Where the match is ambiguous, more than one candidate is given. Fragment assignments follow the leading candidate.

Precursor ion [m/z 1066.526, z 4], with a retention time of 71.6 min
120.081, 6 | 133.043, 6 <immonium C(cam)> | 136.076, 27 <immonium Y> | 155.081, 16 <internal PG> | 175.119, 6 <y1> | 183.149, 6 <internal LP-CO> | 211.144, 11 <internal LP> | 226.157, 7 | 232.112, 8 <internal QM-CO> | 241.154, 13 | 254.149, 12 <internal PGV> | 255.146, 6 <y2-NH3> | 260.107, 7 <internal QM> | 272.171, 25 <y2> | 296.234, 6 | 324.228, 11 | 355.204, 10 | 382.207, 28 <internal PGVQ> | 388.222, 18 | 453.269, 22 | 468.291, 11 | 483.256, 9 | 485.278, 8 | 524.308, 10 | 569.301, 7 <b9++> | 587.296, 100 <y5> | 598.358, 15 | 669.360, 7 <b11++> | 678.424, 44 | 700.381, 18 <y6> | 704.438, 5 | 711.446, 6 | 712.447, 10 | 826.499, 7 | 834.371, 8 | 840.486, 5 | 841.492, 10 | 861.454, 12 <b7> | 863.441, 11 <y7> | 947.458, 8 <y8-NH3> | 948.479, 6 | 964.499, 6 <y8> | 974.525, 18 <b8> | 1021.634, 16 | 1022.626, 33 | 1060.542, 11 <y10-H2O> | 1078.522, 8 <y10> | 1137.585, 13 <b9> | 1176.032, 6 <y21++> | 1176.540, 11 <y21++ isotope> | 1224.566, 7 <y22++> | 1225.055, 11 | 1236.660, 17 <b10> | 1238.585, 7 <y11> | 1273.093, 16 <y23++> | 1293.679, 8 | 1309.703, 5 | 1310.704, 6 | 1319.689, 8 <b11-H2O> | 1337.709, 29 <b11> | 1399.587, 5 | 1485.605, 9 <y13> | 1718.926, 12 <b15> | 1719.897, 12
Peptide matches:
- RLLEGYEIYVTPGVQPPPPQMGEIISC[+57.0215]C[+57.0215]GGTYLPSMPR (90%)
Formula: C189H296N48O56S4 | Calculated monoisotopic mass: 4262.0673 Da | Intensity explained: 59% | Bond coverage: 17 of 37 | Observed mass: 4262.075 Da | Stretches of unproven order: R1-E7, P12-Q15, P18-I25, S26-C27, P34-M36

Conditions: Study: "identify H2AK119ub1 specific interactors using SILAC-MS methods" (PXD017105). Source organism: Homo sapiens. The study seeks nuclear proteins that bind specifically to nucleosomes carrying H2A lysine 119 monoubiquitination. Immobilised unmodified H2A or H2AK119ub1 mononucleosomes were incubated with SILAC light or heavy 293T nuclear extracts, and the pull-downs were combined and analysed in forward and label-swapped reverse experiments, each in duplicate. Experimental condition: strain: HEK293T; material: nuclear extract pull-down; extract: mononucleosome pull-down, in-gel digest; bait: H2AK119ub1 mononucleosome and unmodified H2A mononucleosome mixed. Protein cleavage by trypsin. MS/MS on Q Exactive, fragmentation by HCD.